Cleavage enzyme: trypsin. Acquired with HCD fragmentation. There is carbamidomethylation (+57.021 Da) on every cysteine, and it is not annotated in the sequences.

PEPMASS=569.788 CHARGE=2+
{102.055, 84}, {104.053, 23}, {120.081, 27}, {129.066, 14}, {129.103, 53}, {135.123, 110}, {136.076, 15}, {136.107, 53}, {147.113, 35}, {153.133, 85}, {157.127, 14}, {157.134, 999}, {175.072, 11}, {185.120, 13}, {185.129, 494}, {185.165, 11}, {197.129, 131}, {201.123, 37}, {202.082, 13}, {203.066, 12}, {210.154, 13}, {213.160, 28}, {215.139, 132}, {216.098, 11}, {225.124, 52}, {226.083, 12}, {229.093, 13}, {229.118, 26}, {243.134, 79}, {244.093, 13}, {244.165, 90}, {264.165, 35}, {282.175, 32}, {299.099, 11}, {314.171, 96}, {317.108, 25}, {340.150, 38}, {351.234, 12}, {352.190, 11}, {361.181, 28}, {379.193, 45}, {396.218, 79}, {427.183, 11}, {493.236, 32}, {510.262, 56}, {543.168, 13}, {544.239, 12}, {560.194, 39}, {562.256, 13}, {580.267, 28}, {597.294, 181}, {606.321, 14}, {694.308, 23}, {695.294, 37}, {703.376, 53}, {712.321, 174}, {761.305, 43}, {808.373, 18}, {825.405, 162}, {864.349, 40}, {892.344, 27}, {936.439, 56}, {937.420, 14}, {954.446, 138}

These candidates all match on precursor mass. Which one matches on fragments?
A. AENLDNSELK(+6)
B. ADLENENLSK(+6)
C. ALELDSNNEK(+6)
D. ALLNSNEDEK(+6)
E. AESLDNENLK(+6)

C
Matched b and y ions stand at 1 for A, 1 for B, 10 for C, 4 for D and 1 for E.

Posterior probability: 99%
Peak annotations: 102.055 = immonium E, 135.123 = y1-H2O, 136.107 = y1-NH3, 153.133 = y1, 157.134 = a2, 175.072 = int DS-CO, 185.129 = b2, 201.123 = int LD-CO, 202.082 = int SN, 203.066 = int DS, 215.139 = int LE-CO, 216.098 = int NE-CO, 225.124 = int LE-H2O, 226.083 = int NE-H2O, 229.093 = int NN, 229.118 = int LD, 243.134 = int LE, 244.093 = int NE, 264.165 = y2-H2O, 282.175 = y2, 299.099 = int DSN-H2O, 314.171 = b3, 317.108 = int DSN, 379.193 = y3-NH3, 396.218 = y3, 493.236 = y4-NH3, 510.262 = y4, 580.267 = y5-NH3, 597.294 = y5, 694.308 = y6-H2O, 695.294 = y6-NH3, 712.321 = y6, 808.373 = y7-NH3, 825.405 = y7, 936.439 = y8-H2O, 937.420 = y8-NH3, 954.446 = y8